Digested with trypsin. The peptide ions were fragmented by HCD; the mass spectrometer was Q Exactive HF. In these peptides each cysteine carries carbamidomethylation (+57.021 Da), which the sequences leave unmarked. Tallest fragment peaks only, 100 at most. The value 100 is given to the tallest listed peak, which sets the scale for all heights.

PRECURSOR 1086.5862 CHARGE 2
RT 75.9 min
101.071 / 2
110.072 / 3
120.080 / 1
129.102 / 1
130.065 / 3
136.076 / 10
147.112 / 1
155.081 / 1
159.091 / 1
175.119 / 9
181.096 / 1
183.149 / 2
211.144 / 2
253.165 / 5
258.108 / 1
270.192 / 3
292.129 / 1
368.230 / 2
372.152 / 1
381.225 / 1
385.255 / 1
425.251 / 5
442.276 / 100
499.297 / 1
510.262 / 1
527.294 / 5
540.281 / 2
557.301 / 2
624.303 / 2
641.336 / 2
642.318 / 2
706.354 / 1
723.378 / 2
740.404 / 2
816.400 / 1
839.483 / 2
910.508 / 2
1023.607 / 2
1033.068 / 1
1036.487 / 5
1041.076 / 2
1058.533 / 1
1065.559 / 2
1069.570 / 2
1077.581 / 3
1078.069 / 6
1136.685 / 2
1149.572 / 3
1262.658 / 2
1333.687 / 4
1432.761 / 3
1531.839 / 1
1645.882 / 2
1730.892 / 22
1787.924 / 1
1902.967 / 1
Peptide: LRQENVVALLGYCVDGPLR (0.99)
Mods: only the fixed ones; Chemical formula: C95H158N28O28S; Mass error: +2.6 ppm; Cleavages seen: 13 of 18; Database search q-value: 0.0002; Observed mass: 2171.158 Da; Order taken from the database: L1-R2, Q3-E4, G11-Y12, C13-V14, P17-L18
Fragment annotation: y1 = 175.119, y3 = 385.255, y4 = 442.276, y5 = 557.301, y7 = 816.400, y9 = 1036.487, y10 = 1149.572, y11 = 1262.658, y12 = 1333.687, y13 = 1432.761, y14 = 1531.839, y15 = 1645.882, y17 = 1902.967, b2 = 270.192, b4 = 527.294, b5 = 641.336, b6 = 740.404, b7 = 839.483, b8 = 910.508, b9 = 1023.607, b10 = 1136.685, b15 = 1730.892, b16 = 1787.924, y3-NH3 = 368.230, y4-NH3 = 425.251, y5-NH3 = 540.281, b2-NH3 = 253.165, b3-NH3 = 381.225, b4-NH3 = 510.262, b5-NH3 = 624.303, b6-NH3 = 723.378, a4 = 499.297, p-H2O 2+ = 1077.581, p-NH3 2+ = 1078.069, int GP = 155.081, int PL-CO = 183.149, int PL = 211.144, int QE = 258.108, int QEN = 372.152, imm. Q = 101.071, imm. Y = 136.076